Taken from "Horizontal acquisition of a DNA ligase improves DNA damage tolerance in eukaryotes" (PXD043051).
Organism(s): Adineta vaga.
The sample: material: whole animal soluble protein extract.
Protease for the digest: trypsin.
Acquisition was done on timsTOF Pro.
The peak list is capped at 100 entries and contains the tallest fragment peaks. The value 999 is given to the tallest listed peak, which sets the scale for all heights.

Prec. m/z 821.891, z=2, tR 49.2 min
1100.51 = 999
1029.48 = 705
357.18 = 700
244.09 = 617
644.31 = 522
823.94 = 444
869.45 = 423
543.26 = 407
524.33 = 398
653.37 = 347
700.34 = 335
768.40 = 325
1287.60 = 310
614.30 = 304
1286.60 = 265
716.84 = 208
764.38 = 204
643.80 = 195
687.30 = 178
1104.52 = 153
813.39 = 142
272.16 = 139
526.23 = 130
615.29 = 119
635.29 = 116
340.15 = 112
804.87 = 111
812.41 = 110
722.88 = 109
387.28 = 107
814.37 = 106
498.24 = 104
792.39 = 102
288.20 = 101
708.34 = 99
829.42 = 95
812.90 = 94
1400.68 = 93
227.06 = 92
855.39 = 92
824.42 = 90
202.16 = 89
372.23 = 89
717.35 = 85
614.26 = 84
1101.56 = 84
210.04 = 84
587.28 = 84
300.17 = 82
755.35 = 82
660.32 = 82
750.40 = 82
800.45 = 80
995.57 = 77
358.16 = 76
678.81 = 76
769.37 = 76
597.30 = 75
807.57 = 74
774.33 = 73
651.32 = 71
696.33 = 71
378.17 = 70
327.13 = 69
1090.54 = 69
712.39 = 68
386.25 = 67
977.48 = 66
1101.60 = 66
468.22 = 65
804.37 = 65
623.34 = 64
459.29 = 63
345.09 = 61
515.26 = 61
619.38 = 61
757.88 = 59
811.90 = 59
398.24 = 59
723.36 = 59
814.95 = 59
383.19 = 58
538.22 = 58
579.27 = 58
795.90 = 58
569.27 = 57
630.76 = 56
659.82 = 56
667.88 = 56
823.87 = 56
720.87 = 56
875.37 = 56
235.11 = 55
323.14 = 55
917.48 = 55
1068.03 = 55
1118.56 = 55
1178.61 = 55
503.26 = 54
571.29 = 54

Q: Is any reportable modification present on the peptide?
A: Yes, this peptide has carbamidomethylation on C6.

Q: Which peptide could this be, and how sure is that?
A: DQLWAC[Carbamidomethyl]TDEHVLR (99%)

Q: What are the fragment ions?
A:
- b2-NH3, 227.06
- b2, 244.09
- y2, 288.20
- int. LW, 300.17
- b3-NH3, 340.15
- b3, 357.18
- y3, 387.28
- a4, 515.26
- y4, 524.33
- b4-NH3, 526.23
- b4, 543.26
- b5, 614.30
- y10-NH3++, 635.29
- y10++, 643.80
- y5, 653.37
- y11++, 700.34
- y6-H2O, 750.40
- y12-H2O++, 755.35
- y12++, 764.38
- y6, 768.40
- b6, 774.33
- precursor-H2O++, 812.90
- precursor-NH3++, 813.39
- y7, 869.45
- b7, 875.37
- y8, 1029.48
- y9, 1100.51
- y10, 1286.60
- y10 iso1, 1287.60

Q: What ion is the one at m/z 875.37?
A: m/z 875.37 is assigned as b7, that is, the first 7 residues (DQLWACT), charge 1+.